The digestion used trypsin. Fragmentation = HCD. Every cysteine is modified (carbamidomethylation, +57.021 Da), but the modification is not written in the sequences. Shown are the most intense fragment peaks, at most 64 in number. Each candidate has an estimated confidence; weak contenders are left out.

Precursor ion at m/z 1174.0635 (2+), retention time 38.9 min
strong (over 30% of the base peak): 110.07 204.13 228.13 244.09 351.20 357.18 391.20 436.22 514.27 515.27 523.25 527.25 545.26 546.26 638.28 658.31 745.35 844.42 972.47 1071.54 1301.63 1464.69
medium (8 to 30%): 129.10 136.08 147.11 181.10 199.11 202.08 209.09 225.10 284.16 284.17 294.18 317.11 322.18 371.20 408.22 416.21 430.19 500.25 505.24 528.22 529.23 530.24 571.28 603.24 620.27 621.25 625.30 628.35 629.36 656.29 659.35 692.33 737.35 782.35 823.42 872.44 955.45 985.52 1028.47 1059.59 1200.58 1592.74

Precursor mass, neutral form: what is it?
2346.112 Da, the result of (m/z minus 1.00728) times 2.

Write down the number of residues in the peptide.
Its length is 21 residues.

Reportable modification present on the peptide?
None to report.

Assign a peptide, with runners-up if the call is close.
EPLNSDVQYTEVQVSSAESHK
Assignment confidence: very high, 99%
Alternative assignments: none

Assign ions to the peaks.
745.35  y(7)
357.18  internal-EVQ
1301.63  y(12)
523.25  b(5)-H2O
638.28  b(6)-H2O
228.13  internal-LN
436.22  b(4)-H2O
844.42  y(8)
1071.54  y(10)
1464.69  y(13)
658.31  y(6)
972.47  y(9)
527.25  internal-PLNSD
110.07  imm(H)
391.20  internal-VQY
371.20  y(3)
737.35  b(7)-H2O
1592.74  y(14)
284.17  y(2)
129.10  y(1)-H2O
955.45  y(9)-NH3
571.28  y(5)
500.25  y(4)
317.11  internal-NSD
202.08  internal-NS
147.11  y(1)
1200.58  y(11)
209.09  b(2)-H2O
430.19  internal-LNSD
1028.47  b(9)-H2O
656.29  b(6)
225.10  internal-SH
322.18  b(3)-H2O
199.11  a(2)
136.08  imm(Y)

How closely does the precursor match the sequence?
The error is +6.3 ppm relative to the theoretical m/z of 1174.0561.